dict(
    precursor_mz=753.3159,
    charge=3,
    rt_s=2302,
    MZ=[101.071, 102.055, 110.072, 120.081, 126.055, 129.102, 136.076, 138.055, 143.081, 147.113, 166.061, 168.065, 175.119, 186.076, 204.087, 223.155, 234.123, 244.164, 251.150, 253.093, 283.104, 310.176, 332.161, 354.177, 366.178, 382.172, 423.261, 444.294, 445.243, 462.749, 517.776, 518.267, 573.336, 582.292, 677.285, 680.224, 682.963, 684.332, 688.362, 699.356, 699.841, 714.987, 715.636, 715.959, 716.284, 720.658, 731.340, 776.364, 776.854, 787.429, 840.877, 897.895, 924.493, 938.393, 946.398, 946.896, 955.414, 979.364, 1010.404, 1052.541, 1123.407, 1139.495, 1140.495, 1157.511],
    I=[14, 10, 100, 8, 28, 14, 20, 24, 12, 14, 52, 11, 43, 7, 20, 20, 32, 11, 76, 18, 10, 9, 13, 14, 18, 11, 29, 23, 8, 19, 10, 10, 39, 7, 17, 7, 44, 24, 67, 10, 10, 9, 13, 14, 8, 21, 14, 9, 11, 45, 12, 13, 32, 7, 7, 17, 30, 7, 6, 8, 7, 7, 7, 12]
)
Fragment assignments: 101.071 Imm-Q | 102.055 Imm-E | 110.072 Imm-H | 175.119 y1 | 223.155 a2 | 251.150 b2 | 253.093 int. HD | 366.178 b3 | 444.294 y4 | 462.749 y8^2 | 517.776 y9-H2O^2 | 518.267 y9-NH3^2 | 573.336 y5 | 582.292 y10-H2O^2 | 684.332 y12^2 | 688.362 y6 | 720.658 precursor-H3PO4^3 | 787.429 y7 | 840.877 y15-H3PO4^2 | 897.895 y16-H3PO4^2 | 924.493 y8 | 946.896 y16^2 | 955.414 y17-H3PO4^2 | 1052.541 y9
Candidate peptides: {"IHDNES(+79.97)DGEEQHVDEGLVR": 0.95}
Mods: phosphorylation on S6
Elemental formula: C88H137N28O40P
Theoretical neutral mass: 2256.9284 Da
Share of listed intensity explained: 54%
Cleavages seen: 10 of 18

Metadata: The biological material was derived from Drosophila melanogaster. The protein sample was treated with trypsin for digestion. Instrument: Q Exactive; fragmentation: HCD.